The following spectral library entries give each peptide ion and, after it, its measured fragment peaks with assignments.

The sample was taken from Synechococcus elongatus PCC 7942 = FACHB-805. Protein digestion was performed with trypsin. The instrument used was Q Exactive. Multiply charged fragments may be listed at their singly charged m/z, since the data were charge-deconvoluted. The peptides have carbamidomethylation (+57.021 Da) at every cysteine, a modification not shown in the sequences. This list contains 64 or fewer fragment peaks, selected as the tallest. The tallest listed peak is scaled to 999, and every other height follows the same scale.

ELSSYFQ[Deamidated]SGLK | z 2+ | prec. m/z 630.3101
110.071 15
119.049 15
120.081 124 F immonium
129.066 150
129.102 98 y1-H2O
130.086 69 y1-NH3
136.076 321 Y immonium
139.050 28
141.066 39
143.118 20
147.076 87 internal-SS-CO
147.113 119 y1
152.107 12
157.061 70 internal-SS-H2O
157.134 14
170.117 49
173.128 25 internal-LS-CO
175.071 46 internal-SS
175.119 49
177.102 14
185.092 13
188.070 15
197.128 356
201.124 35 internal-LS
205.097 20
210.026 20
213.087 40
215.139 999 a2
223.108 92 internal-SY-CO
225.124 170 b2-H2O
229.118 13
243.134 131 b2
251.103 26 internal-SY
260.197 31 y2
277.118 55 internal-FQ[Deamidated]
283.145 32 internal-YF-CO
284.161 19
294.145 28
302.116 14
311.140 26 internal-YF
312.156 117 b3-H2O
317.218 97 y3
320.124 64 internal-SSY-H2O
338.134 24 internal-SSY
338.182 40
353.181 44
363.166 111
381.177 124
399.184 25 b4-H2O
403.160 16
404.250 319 y4
421.166 12
440.180 18 internal-YFQ[Deamidated]
498.236 16
499.217 15
506.260 22
515.281 44 y5-H2O
533.293 185 y5
680.361 490 y6
740.297 12
843.423 259 y7
930.457 194 y8
999.475 29 y9-H2O
1017.490 451 y9
Conf.: almost certain